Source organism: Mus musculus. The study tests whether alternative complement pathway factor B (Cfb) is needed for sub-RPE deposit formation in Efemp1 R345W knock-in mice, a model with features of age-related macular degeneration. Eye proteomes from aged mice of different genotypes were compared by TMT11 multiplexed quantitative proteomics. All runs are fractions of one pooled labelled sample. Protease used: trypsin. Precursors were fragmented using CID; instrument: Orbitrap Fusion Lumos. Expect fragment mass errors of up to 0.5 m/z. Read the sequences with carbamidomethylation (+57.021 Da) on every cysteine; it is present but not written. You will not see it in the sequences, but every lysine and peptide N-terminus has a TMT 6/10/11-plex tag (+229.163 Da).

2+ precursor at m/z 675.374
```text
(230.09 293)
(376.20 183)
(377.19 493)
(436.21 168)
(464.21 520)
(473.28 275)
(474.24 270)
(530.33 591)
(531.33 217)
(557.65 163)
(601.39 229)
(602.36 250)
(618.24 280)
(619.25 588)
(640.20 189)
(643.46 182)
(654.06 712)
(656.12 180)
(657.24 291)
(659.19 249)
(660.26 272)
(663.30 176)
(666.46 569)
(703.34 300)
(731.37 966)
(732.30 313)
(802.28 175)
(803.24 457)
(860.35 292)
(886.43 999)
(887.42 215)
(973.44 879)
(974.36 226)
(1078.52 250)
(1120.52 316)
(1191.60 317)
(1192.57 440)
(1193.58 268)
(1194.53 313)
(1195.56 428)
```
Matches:
#1 FSPGIPSYPR (99%)
PTMs: only the fixed ones
Share of listed intensity explained: 45%
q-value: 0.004
Neutral mass: 1348.733 Da
Stretches of unproven order: P3-G4, P6-Y8, P9-R10
Fragment assignments: b1 (377.19) | a2 (436.21) | b2 (464.21) | b4 (618.24) | y5 (619.25) | p-H2O 2+ (666.46) | b5 (731.37) | y6 (732.30) | y8 (886.43) | y8 iso1 (887.42) | y9 (973.44) | y9 iso1 (974.36) | b8 (1078.52)